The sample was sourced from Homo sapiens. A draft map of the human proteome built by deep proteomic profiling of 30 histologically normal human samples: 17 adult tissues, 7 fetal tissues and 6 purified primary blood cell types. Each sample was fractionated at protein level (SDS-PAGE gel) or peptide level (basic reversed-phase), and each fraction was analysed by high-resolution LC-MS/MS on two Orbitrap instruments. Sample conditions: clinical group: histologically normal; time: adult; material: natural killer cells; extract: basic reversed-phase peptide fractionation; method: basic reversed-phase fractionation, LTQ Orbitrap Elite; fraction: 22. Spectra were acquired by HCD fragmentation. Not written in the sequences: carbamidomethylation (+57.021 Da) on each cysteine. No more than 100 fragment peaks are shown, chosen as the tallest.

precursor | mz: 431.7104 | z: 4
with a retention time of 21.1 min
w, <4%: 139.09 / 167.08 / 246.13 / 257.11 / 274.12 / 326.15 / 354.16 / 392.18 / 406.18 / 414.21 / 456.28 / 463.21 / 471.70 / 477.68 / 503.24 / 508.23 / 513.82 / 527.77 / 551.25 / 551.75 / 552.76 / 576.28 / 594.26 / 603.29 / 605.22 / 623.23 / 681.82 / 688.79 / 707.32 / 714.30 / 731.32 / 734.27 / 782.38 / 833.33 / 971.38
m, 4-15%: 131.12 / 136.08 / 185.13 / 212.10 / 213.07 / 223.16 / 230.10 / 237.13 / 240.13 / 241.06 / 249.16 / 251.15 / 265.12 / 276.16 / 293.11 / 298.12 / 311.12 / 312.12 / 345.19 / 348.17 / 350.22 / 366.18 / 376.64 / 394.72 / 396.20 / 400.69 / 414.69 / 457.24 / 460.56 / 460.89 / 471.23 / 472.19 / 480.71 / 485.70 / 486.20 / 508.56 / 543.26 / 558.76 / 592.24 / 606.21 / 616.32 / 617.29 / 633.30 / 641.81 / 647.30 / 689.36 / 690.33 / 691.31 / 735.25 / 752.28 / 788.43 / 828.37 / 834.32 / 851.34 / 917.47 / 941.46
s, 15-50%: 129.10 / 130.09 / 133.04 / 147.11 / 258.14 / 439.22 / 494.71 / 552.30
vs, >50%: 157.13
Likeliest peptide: AICPNNHEVHIYEK
Reliability: 99%
Modifications: only the fixed ones
Chemical formula: C75H114N22O23S
Monoisotopic mass: 1722.8148 Da
Explained intensity: 53%
Source protein: Actin-related protein 2/3 complex subunit 1B (ARPC1B, O15143)
Residues: 24-37
Taxon: Homo sapiens
Measured neutral mass: 1722.812 Da
Assigned peaks: 147.11 -> y(1) | 276.16 -> y(2) | 439.22 -> y(3) | 552.30 -> y(4) | 689.36 -> y(5) | 345.19 -> y(5)^2+ | 788.43 -> y(6) | 394.72 -> y(6)^2+ | 917.47 -> y(7) | 527.77 -> y(8)^2+ | 641.81 -> y(10)^2+ | 690.33 -> y(11)^2+ | 460.56 -> y(11)^3+ | 185.13 -> b(2) | 129.10 -> y(1)-H2O | 130.09 -> y(1)-NH3 | 258.14 -> y(2)-H2O | 576.28 -> y(9)-NH3^2+ | 633.30 -> y(10)-NH3^2+ | 681.82 -> y(11)-NH3^2+ | 157.13 -> a(2) | 326.15 -> internal-PNN | 348.17 -> internal-HEV-H2O | 350.22 -> internal-VHI | 366.18 -> internal-HEV | 414.21 -> internal-HIY | 463.21 -> internal-PNNH | 503.24 -> internal-HEVH | 543.26 -> internal-HIYE | 592.24 -> internal-PNNHE | 691.31 -> internal-PNNHEV | 133.04 -> immonium C(cam) | 136.08 -> immonium Y